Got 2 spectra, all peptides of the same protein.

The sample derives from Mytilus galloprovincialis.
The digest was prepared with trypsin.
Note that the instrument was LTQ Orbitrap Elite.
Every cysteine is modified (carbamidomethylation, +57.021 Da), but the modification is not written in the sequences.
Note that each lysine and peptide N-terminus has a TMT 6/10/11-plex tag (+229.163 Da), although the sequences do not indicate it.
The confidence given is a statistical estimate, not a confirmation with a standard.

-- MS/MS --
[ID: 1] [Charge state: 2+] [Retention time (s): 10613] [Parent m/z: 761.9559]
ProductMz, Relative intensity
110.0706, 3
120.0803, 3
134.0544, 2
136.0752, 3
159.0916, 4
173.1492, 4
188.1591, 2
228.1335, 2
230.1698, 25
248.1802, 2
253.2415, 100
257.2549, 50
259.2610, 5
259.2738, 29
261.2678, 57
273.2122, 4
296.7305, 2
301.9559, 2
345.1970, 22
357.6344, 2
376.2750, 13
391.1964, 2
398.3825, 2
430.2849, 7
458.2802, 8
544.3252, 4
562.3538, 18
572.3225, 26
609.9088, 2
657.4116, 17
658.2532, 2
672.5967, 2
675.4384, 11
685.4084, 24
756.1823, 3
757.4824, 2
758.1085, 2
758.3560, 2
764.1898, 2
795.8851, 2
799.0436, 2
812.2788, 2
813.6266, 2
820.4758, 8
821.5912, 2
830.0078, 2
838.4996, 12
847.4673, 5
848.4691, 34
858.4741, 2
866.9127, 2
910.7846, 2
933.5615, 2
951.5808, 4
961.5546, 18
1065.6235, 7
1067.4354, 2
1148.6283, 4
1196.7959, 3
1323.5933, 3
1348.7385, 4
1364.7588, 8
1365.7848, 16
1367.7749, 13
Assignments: 848.4691: b5; 572.3225: b3; 230.1698: cleaved tag; 685.4084: b4; 345.1970: b1; 562.3538: y2; 961.5546: b6; 657.4116: a4; 376.2750: y1; 838.4996: y4; 675.4384: y3; 458.2802: b2; 820.4758: a5; 1065.6235: y6; 430.2849: a2; 159.0916: imm. W; 951.5808: y5; 544.3252: a3; 136.0752: imm. Y; 933.5615: a6; 391.1964: int NLY
Suggested sequence: DINLYLWK
Assignment confidence: confident
Also possible: n/a

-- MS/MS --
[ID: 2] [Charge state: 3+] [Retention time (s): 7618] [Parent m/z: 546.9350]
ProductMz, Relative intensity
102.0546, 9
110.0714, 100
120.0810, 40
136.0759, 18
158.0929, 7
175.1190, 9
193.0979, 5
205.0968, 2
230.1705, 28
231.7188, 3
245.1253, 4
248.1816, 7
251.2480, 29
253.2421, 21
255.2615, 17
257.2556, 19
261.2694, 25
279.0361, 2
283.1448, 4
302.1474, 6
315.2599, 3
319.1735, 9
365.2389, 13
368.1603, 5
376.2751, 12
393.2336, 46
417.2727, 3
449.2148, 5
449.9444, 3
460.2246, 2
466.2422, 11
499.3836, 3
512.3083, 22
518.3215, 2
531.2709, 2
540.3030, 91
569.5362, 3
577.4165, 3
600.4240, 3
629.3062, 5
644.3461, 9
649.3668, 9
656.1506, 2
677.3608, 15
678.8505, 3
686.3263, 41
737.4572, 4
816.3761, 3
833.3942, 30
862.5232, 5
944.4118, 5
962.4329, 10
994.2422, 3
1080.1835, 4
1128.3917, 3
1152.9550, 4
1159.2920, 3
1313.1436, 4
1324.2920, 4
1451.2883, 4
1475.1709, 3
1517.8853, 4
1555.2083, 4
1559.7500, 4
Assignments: 110.0714: imm. H; 540.3030: b2; 393.2336: b1; 686.3263: y6; 120.0810: imm. F; 833.3942: y7; 230.1705: cleaved tag; 512.3083: a2; 136.0759: imm. Y; 677.3608: b3; 365.2389: a1; 466.2422: y4; 962.4329: y8; 175.1190: y1; 102.0546: imm. E; 319.1735: y3; 649.3668: a3; 158.0929: y1-NH3; 302.1474: y3-NH3; 449.2148: y4-NH3; 368.1603: int FGY; 629.3062: y5; 245.1253: y2-NH3; 816.3761: y7-NH3; 205.0968: int FG
Suggested sequence: YFHEFGYFGSR
Assignment confidence: confident
Also possible: n/a

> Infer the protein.
Peroxidase (MGAL_10B059459, A0A8B6GSJ9).

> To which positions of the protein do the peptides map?
YFHEFGYFGSR (466-476), DINLYLWK (584-591).

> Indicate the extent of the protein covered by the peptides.
3% (19 of 611 residues).